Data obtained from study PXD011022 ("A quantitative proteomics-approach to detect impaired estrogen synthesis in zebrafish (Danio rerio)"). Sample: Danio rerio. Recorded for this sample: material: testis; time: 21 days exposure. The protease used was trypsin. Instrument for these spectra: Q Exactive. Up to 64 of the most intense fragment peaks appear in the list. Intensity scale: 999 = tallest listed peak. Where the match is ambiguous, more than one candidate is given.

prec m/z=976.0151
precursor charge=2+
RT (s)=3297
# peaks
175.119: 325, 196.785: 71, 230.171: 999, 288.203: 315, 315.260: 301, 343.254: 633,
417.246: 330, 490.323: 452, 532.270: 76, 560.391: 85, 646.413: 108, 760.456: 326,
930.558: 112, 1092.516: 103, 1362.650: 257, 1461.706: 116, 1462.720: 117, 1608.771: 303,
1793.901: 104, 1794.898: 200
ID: (+229.16)-IFVGNVASATTEDELR (firm, 99%)
Formula: C82[13C]4H140N21[15N]O29 | Theoretical neutral mass: 1950.0261 Da | Error: -5.4 ppm | From protein: RNA-binding protein 14 (zgc:77262, Q6P0G2) | Residues: 4-19
Peak labels:
y1: 175.119
intact tag: 230.171
y2: 288.203
a1: 315.260
b1: 343.254
y3: 417.246
b2: 490.323
y4: 532.270
b4: 646.413
b5: 760.456
b7: 930.558
y10: 1092.516
y13: 1362.650
y14: 1461.706
y14 iso1: 1462.720